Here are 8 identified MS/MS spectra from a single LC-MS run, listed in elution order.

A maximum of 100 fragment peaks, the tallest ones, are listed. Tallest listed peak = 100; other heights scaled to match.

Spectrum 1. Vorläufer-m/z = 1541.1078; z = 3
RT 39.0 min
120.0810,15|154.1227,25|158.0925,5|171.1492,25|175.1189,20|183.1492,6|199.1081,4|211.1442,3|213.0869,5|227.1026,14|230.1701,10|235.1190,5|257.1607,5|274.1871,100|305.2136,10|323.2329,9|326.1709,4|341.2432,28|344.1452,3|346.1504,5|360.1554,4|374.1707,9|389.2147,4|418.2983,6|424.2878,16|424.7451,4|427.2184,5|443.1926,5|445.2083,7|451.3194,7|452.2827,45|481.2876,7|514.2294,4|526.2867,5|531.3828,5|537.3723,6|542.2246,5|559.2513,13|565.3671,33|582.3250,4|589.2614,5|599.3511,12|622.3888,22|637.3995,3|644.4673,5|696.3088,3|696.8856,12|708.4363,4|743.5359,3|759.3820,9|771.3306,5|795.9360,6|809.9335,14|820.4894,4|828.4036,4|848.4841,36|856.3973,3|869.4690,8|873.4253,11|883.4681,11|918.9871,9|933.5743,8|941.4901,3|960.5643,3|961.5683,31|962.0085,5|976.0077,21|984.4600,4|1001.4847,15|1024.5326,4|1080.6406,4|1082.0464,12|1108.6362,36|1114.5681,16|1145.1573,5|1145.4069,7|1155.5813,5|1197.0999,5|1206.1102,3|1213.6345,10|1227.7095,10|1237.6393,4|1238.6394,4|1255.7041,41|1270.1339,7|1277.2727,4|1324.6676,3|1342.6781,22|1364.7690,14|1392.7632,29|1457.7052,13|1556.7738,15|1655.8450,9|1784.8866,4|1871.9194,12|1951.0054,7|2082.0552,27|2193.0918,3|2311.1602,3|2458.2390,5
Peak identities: 175.12 is y1+ +R, 274.19 is y2+ +V, 389.21 is y3+ +D, 599.35 is y5+ +PI, 759.38 is y6+ +C[Carbamidomethyl], 873.43 is y7+ +N, 1001.48 is y8+ +Q, 1114.57 is y9+ +I, 1213.63 is y10+ +V, 1342.68 is y11+ +E, 1457.71 is y12+ +D, 1556.77 is y13+ +V, 1655.85 is y14+ +V, 1784.89 is y15+ +E, 1871.92 is y16+ +S, 2082.06 is y18+ +PI, 2311.16 is y20+ +TQ, 2458.24 is y21+ +F, 452.28 is b1+ +[TMTpro]-F, 565.37 is b2+ +L, 622.39 is b3+ +G, 848.48 is b5+ +PE, 961.57 is b6+ +I, 1108.64 is b7+ +F, 1255.70 is b8+ +F, 1392.76 is b9+ +H, 696.89 is b9++, 809.93 is b11++ +PE, 883.47 is b12++ +F, 918.99 is b13++ +A, 1951.01 is b14+ +N, 976.01 is b14++, 1024.53 is b15++ +P, 1082.05 is b16++ +D, 1155.58 is b17++ +F, 1206.11 is b18++ +T, 1270.13 is b19++ +Q, 158.09 is y1-NH3+, 257.16 is y2-NH3+, 582.33 is y5-NH3+, 856.40 is y7-NH3+, 984.46 is y8-NH3+, 1324.67 is y11-H2O+, 2193.09 is y19-NH3+, 1197.10 is b18-H2O++, 424.29 is a1+, 537.37 is a2+, 820.49 is a5+, 933.57 is a6+, 1080.64 is a7+, 1227.71 is a8+, 1364.77 is a9+, 183.15 is int(PI-CO), 199.11 is int(PE-CO), 211.14 is int(PI), 213.09 is int(PD), 227.10 is int(PE), 235.12 is int(HP), 326.17 is int(PID), 344.15 is int(VDE), 360.16 is int(PDF), 374.17 is int(PEF), 427.22 is int(PISE), 445.21 is int(PEFA), 526.29 is int(PISEV), 559.25 is int(PEFAN), 589.26 is int(PDFTQ), 120.08 is imm F, 305.21 is cleaved tag
Ranking:
1. [TMTpro]-FLGPEIFFHPEFANPDFTQPISEVVDEVIQNC[Carbamidomethyl]PIDVR as its M+1 isotope, probability 0.99
PTMs: a TMTpro tag on the N-terminus and carbamidomethylation on C32 | Cleavages seen: 32 of 36 | Measured neutral mass: 4620.302 Da (M+1 peak)

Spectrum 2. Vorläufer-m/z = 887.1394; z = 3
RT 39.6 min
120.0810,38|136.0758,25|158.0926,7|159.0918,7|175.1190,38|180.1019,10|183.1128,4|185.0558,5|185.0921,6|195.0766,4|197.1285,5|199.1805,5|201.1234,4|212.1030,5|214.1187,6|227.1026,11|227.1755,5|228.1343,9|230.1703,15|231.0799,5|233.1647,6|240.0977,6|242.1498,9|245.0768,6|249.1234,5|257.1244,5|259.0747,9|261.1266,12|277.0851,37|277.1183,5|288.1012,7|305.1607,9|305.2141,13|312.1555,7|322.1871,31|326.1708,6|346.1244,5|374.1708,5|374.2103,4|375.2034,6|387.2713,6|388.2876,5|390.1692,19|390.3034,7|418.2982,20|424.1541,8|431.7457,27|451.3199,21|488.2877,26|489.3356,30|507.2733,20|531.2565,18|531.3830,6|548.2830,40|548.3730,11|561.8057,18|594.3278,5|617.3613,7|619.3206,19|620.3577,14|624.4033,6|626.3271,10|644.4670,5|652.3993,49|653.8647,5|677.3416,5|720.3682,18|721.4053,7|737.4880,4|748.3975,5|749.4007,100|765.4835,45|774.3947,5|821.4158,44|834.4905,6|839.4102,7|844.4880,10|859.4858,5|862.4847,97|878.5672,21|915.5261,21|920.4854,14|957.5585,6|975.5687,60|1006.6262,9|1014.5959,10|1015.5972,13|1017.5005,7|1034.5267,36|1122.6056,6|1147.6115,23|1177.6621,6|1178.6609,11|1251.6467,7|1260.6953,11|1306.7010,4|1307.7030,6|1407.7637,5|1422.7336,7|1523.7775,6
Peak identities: 175.12 is y1+ +R, 322.19 is y2+ +F, 548.28 is y4+ +PE, 619.32 is y5+ +A, 720.37 is y6+ +T, 821.42 is y7+ +T, 920.49 is y8+ +V, 1034.53 is y9+ +N, 1147.61 is y10+ +L, 1260.70 is y11+ +L, 1407.76 is y12+ +F, 507.27 is b2+ +[TMTpro]-SD, 620.36 is b3+ +I, 749.40 is b4+ +E, 862.48 is b5+ +I, 975.57 is b6+ +L, 1122.61 is b7+ +M[Oxidation], 1251.65 is b8+ +E, 158.09 is y1-NH3+, 305.16 is y2-NH3+, 531.26 is y4-NH3+, 1017.50 is y9-NH3+, 957.56 is b6-H2O+, 721.41 is a4+, 834.49 is a5+, 183.11 is int(VT-H2O), 199.18 is int(IL-CO), 201.12 is int(VT), 214.12 is int(NV), 227.10 is int(PE), 227.18 is int(IL), 228.13 is int(LN), 249.12 is int(EF-CO), 259.07 is int(M[Oxidation]E-H2O), 261.13 is int(LM[Oxidation]), 277.09 is int(M[Oxidation]E), 277.12 is int(EF), 374.17 is int(PEF), 374.21 is int(ILM[Oxidation]), 390.17 is int(LM[Oxidation]E), 424.15 is int(M[Oxidation]EF), 488.29 is int(FLLN), 120.08 is imm F, 305.21 is cleaved tag
Ranking:
1. [TMTpro]-SDIEILM[Oxidation]EFLLNVTTAPEFR as its M+1 isotope, probability 0.99
PTMs: a TMTpro tag on the N-terminus and oxidation on M7 | Cleavages seen: 17 of 19 | Measured neutral mass: 2658.396 Da (M+1 peak)

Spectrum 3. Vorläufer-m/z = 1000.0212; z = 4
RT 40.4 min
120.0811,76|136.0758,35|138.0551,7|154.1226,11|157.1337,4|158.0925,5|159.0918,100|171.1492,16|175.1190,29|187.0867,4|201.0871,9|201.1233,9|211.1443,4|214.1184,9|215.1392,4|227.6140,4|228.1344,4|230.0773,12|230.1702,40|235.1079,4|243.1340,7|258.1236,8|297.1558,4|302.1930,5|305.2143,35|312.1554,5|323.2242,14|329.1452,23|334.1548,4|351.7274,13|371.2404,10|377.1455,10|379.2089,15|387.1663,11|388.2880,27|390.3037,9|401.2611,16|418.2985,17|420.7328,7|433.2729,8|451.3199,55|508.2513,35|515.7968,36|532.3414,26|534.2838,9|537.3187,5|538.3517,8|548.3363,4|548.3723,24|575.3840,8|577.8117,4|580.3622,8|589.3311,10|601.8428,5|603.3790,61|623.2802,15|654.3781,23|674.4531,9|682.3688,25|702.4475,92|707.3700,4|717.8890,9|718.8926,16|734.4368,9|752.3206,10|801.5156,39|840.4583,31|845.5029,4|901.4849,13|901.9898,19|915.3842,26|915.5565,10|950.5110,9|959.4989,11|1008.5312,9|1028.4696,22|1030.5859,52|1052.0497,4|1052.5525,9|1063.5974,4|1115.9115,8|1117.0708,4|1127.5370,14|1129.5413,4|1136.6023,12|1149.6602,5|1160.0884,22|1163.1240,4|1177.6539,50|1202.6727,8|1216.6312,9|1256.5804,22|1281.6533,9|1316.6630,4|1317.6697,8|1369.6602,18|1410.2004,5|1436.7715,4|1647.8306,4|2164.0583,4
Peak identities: 175.12 is y1+ +R, 379.21 is y3+ +GF, 508.25 is y4+ +E, 623.28 is y5+ +D, 752.32 is y6+ +E, 915.38 is y7+ +Y, 1028.47 is y8+ +L, 1127.54 is y9+ +V, 1256.58 is y10+ +E, 1369.66 is y11+ +I, 901.48 is y12++ +K[TMTpro], 1008.53 is y14++ +VD, 1052.05 is y15++ +S, 1160.09 is y17++ +SE, 1216.63 is y18++ +I, 1316.66 is y20++ +AE, 418.30 is b1+ +[TMTpro]-L, 532.34 is b2+ +N, 603.38 is b3+ +A, 702.45 is b4+ +V, 801.52 is b5+ +V, 915.56 is b6+ +N, 1030.59 is b7+ +D, 1177.65 is b8+ +F, 158.09 is y1-NH3+, 390.30 is a1+, 575.38 is a3+, 674.45 is a4+, 1149.66 is a8+, 201.09 is int(AE), 201.12 is int(IS), 214.12 is int(VN), 215.14 is int(EI-CO), 230.08 is int(ND), 243.13 is int(EI), 258.12 is int(WA), 329.15 is int(VND), 334.15 is int(FW), 377.15 is int(NDF), 387.17 is int(WAE), 548.34 is int(DK[TMTpro]), 734.44 is int(SVDK[TMTpro]), 120.08 is imm F, 136.08 is imm Y, 159.09 is imm W, 305.21 is cleaved tag, 901.99 is y12++ isotope, 1052.55 is y15++ isotope
Ranking:
1. [TMTpro]-LNAVVNDFWAEISESVDK[TMTpro]IEVLYEDEGFR as its M+2 isotope, probability 0.99
PTMs: a TMTpro tag on the N-terminus and a TMTpro tag on K18 | Cleavages seen: 24 of 28 | Measured neutral mass: 3996.056 Da (M+2 peak)

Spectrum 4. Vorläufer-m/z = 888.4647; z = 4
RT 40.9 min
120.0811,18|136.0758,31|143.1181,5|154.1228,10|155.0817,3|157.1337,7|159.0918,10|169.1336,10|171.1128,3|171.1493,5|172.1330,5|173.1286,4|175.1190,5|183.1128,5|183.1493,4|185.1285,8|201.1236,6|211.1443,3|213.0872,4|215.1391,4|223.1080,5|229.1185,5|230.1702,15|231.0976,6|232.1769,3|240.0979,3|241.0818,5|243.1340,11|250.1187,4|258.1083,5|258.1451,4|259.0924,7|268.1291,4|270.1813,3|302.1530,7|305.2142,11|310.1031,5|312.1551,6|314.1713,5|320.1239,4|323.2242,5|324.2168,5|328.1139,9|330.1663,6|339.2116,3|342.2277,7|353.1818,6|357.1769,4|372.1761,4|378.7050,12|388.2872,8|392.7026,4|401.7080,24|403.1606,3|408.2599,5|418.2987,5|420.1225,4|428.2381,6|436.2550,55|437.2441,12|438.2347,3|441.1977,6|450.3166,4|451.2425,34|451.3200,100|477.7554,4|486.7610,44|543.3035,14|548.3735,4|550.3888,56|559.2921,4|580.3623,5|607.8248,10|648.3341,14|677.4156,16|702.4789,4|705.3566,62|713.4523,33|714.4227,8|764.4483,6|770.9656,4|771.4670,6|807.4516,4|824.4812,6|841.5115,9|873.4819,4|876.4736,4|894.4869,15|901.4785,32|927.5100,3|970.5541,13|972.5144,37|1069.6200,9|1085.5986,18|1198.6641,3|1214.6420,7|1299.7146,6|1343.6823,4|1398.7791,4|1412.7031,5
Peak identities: 451.32 is y1+ +K[TMTpro], 550.39 is y2+ +V, 713.45 is y3+ +Y, 841.51 is y4+ +Q, 970.55 is y5+ +E, 1069.62 is y6+ +V, 1198.66 is y7+ +E, 1299.71 is y8+ +T, 1398.78 is y9+ +V, 436.26 is b1+ +[TMTpro]-M, 648.33 is b3+ +PD, 705.36 is b4+ +G, 901.48 is b6+ +PV, 972.51 is b7+ +A, 1085.60 is b8+ +L, 1214.64 is b9+ +E, 1343.68 is b10+ +E, 824.48 is y4-NH3+, 1412.70 is b11-H2O+, 408.26 is a1+, 873.48 is a6+, 143.12 is int(VA-CO), 155.08 is int(GP), 157.13 is int(AL-CO), 171.11 is int(VA), 173.13 is int(VT-CO), 183.11 is int(VT-H2O), 185.13 is int(AL), 201.12 is int(VT), 213.09 is int(PD), 215.14 is int(LE-CO), 229.12 is int(EV), 231.10 is int(TE), 240.10 is int(EQ-H2O), 241.08 is int(EE-H2O), 243.13 is int(LE), 258.11 is int(EQ), 258.15 is int(SAV), 259.09 is int(EE), 270.18 is int(GIV), 302.15 is int(AVM), 312.16 is int(VTE-H2O), 314.17 is int(ALE), 330.17 is int(VTE), 357.18 is int(VEQ), 372.18 is int(LEE), 136.08 is imm Y, 305.21 is cleaved tag
Ranking:
1. [TMTpro]-MPDGPVALEESYSAVMGIVTEVEQYVK[TMTpro] as its M+1 isotope, probability 0.99
PTMs: a TMTpro tag on the N-terminus and a TMTpro tag on K27 | Cleavages seen: 17 of 26 | Measured neutral mass: 3549.830 Da (M+1 peak)

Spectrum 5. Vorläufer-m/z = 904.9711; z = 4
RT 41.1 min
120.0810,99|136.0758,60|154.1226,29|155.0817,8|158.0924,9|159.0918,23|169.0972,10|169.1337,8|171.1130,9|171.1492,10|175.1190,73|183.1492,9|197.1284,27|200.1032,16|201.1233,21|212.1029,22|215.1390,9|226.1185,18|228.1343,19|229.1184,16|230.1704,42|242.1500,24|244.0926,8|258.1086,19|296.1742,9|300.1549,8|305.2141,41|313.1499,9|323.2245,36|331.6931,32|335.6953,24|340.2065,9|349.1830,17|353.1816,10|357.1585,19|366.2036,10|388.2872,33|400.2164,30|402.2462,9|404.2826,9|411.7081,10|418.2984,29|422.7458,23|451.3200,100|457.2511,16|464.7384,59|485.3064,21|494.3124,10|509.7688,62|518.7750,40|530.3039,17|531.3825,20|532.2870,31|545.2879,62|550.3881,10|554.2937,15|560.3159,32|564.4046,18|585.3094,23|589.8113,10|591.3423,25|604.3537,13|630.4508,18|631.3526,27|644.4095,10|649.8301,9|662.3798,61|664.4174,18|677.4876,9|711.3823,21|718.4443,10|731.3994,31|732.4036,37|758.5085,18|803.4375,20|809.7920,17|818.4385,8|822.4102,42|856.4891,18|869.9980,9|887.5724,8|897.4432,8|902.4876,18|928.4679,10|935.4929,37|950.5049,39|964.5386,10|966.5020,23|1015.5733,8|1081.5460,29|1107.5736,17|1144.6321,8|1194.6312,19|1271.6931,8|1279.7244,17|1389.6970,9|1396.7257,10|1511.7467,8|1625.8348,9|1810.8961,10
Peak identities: 175.12 is y1+ +R, 402.25 is y3+ +LN, 560.32 is y5+ +GT, 631.35 is y6+ +A, 732.40 is y7+ +T, 803.44 is y8+ +A, 950.50 is y9+ +F, 1081.55 is y10+ +M, 1194.63 is y11+ +I, 1396.73 is y13+ +TT, 1511.75 is y14+ +D, 1810.90 is y17+ +ADL, 591.34 is b3+ +[TMTpro]-GTQ, 662.38 is b4+ +A, 822.41 is b5+ +C[Carbamidomethyl], 935.49 is b6+ +I, 1107.57 is b8+ +TA, 158.09 is y1-NH3+, 897.44 is y17-NH3++, 300.15 is int(IAD), 120.08 is imm F, 305.21 is cleaved tag
Ranking:
1. [TMTpro]-GTQAC[Carbamidomethyl]ITAASAVSGIIADLDTTIMFATAGTLNR as its M+1 isotope, probability 0.99
PTMs: a TMTpro tag on the N-terminus and carbamidomethylation on C5 | Cleavages seen: 17 of 32 | Measured neutral mass: 3615.855 Da (M+1 peak)

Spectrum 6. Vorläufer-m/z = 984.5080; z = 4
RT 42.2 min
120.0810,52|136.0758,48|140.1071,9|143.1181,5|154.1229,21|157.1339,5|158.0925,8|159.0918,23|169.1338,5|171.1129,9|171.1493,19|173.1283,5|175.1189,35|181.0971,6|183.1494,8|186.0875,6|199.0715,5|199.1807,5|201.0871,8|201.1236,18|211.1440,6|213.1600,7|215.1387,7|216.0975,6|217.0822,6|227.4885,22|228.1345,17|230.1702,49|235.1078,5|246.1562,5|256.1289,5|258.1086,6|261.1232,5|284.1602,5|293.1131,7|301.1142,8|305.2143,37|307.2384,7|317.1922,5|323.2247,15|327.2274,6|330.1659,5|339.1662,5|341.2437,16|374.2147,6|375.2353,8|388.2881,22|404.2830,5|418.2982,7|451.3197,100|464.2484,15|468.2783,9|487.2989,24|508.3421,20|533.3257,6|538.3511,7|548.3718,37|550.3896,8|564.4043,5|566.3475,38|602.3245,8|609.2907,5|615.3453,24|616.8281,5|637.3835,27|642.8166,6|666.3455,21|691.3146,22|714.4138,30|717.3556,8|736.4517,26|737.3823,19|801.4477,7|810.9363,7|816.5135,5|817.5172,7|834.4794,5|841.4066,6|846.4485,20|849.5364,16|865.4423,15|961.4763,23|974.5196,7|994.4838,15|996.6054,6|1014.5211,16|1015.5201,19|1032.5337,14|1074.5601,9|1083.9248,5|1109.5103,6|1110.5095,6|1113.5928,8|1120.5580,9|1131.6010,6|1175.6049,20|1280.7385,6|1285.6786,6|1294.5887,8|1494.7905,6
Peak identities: 175.12 is y1+ +R, 246.16 is y2+ +A, 317.19 is y3+ +A, 374.21 is y4+ +G, 487.30 is y5+ +L, 602.32 is y6+ +D, 846.45 is y8+ +ML, 961.48 is y9+ +D, 1074.56 is y10+ +L, 1175.60 is y11+ +T, 468.28 is b1+ +[TMTpro]-Y, 615.35 is b2+ +F, 714.41 is b3+ +V, 801.45 is b4+ +S, 1032.53 is b7+ +SGS, 1131.60 is b8+ +V, 158.09 is y1-NH3+, 1014.52 is b7-H2O+, 1113.59 is b8-H2O+, 301.11 is int(NAD), 330.17 is int(TLD), 120.08 is imm F, 136.08 is imm Y, 305.21 is cleaved tag, 1015.52 is b7-H2O+ isotope
Ranking:
1. [TMTpro]-YFVSSGSVTVNADSSVQLLAEEAVTLDMLDLGAAR as its M+2 isotope, probability 0.90
2. [TMTpro]-YFVSSGSVTVN[Deamidated]ADSSVQLLAEEAVTLDMLDLGAAR as its M+1 isotope, probability 0.10
The extra dalton could be deamidation or an isotope peak.
PTMs: a TMTpro tag on the N-terminus | Cleavages seen: 16 of 34 | Measured neutral mass: 3934.003 Da (M+2 peak)

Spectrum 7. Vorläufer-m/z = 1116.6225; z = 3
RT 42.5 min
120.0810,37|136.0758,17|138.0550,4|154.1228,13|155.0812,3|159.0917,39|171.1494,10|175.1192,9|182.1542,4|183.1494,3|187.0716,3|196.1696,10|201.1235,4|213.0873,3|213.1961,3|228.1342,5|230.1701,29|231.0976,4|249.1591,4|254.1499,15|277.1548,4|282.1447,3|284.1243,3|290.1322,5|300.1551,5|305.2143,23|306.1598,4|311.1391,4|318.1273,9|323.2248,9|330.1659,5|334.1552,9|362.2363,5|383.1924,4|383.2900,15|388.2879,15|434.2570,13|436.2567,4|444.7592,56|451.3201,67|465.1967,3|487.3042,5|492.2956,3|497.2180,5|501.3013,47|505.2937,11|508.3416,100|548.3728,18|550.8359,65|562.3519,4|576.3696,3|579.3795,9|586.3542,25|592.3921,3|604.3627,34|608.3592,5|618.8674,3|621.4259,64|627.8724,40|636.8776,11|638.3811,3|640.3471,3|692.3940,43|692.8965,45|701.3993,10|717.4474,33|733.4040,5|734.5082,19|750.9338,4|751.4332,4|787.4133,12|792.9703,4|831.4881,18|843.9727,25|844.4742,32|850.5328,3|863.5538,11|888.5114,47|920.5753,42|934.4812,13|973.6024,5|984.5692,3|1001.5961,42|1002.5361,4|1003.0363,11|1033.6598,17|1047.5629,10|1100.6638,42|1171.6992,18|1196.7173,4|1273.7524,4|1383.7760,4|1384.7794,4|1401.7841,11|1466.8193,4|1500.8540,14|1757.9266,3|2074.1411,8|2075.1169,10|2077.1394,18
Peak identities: 451.32 is y1+ +K[TMTpro], 508.34 is y2+ +G, 621.43 is y3+ +I, 734.51 is y4+ +I, 863.55 is y5+ +E, 920.58 is y6+ +G, 1033.66 is y7+ +I, 1196.72 is y8+ +Y, 2075.12 is y14+, 434.26 is b1+ +[TMTpro]-E, 505.29 is b2+ +A, 604.36 is b3+ +V, 717.45 is b4+ +L, 831.49 is b5+ +N, 888.51 is b6+ +G, 1001.60 is b7+ +L, 1100.66 is b8+ +V, 1171.70 is b9+ +A, 1401.78 is b11+ +TE, 1500.85 is b12+ +V, 586.35 is b3-H2O+, 984.57 is b7-NH3+, 1383.78 is b11-H2O+, 576.37 is a3+, 973.60 is a7+, 187.07 is int(GE), 213.09 is int(TE-H2O), 228.13 is int(LN), 231.10 is int(TE), 249.16 is int(YI-CO), 277.15 is int(YI), 282.14 is int(IGE-H2O), 290.13 is int(WM-CO), 300.16 is int(IGE), 306.16 is int(WF-CO), 311.14 is int(FY), 318.13 is int(WM), 330.17 is int(TEV), 334.16 is int(WF), 465.20 is int(MWF), 497.22 is int(WFY), 120.08 is imm F, 136.08 is imm Y, 159.09 is imm W, 305.21 is cleaved tag, 1384.78 is b11-H2O+ isotope
Ranking:
1. [TMTpro]-EAVLNGLVATEVWMWFYIGEIIGK[TMTpro] as its M+1 isotope, probability 0.99
PTMs: a TMTpro tag on the N-terminus and a TMTpro tag on K24 | Cleavages seen: 20 of 23 | Measured neutral mass: 3346.846 Da (M+1 peak)

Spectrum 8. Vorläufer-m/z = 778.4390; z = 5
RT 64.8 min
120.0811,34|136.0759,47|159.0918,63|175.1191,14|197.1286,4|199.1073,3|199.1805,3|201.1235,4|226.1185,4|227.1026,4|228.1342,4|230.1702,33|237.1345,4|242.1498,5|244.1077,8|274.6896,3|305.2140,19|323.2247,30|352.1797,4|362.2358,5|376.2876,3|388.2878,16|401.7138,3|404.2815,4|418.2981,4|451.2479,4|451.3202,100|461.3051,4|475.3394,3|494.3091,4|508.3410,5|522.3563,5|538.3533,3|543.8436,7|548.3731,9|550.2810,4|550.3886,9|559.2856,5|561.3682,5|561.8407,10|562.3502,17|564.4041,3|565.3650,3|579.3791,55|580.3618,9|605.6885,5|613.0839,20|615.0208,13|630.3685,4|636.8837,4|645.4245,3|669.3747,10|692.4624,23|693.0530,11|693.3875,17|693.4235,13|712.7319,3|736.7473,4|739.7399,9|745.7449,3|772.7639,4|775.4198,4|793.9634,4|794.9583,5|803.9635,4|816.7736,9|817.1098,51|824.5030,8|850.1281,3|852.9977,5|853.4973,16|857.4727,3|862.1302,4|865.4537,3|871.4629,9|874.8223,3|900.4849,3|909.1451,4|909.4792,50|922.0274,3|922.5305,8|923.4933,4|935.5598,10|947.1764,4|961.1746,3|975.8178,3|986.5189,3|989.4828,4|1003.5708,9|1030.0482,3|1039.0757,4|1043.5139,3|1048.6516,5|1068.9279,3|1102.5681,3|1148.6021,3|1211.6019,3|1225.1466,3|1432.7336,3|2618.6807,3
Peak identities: 451.32 is y1+ +K[TMTpro], 579.38 is y2+ +Q, 692.46 is y3+ +L, 935.56 is y5+ +GW, 1048.65 is y6+ +L, 362.24 is b1+ +[TMTpro]-G, 561.84 is b5++, 630.37 is b6++ +H, 803.96 is b9++ +FSL, 853.50 is b10++ +V, 922.03 is b11++ +H, 615.02 is b11+++, 669.37 is b12+++ +Y, 1039.08 is b13++ +A, 693.05 is b13+++, 745.74 is b15+++ +GT, 817.11 is b17+++ +VD, 871.46 is b18+++ +Y, 909.48 is b19+++ +N, 947.18 is b20+++ +I, 561.37 is y2-H2O+, 562.35 is y2-NH3+, 794.96 is b9-H2O++, 201.12 is int(SL), 228.13 is int(NI), 237.13 is int(VH), 242.15 is int(LQ), 244.11 is int(GW), 120.08 is imm F, 136.08 is imm Y, 159.09 is imm W, 305.21 is cleaved tag, 693.39 is b13+++ isotope, 922.53 is b11++ isotope
Ranking:
1. [TMTpro]-GK[TMTpro]QEAHFSLVHYAGTVDYNILGWLQK[TMTpro] as its M+1 isotope, probability 0.85
2. none of these, probability 0.15
PTMs: a TMTpro tag on the N-terminus, a TMTpro tag on K2 and a TMTpro tag on K26 | Cleavages seen: 17 of 25 | Measured neutral mass: 3887.159 Da (M+1 peak)

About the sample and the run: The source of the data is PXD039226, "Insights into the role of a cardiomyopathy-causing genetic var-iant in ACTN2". In terms of species, the sample is from Mus musculus. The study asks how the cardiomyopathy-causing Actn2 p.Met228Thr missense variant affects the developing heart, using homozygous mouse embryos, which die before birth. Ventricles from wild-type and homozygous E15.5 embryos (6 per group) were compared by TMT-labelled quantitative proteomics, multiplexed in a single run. Sample conditions: strain: C57BL/6J; material: embryonic heart ventricle; time: embryonic day 15.5; multiplexed genotypes: wild type and homozygous Actn2 p.Met228Thr (6 each). Protein digestion was performed with trypsin. Mass spectrometer: Q Exactive HF.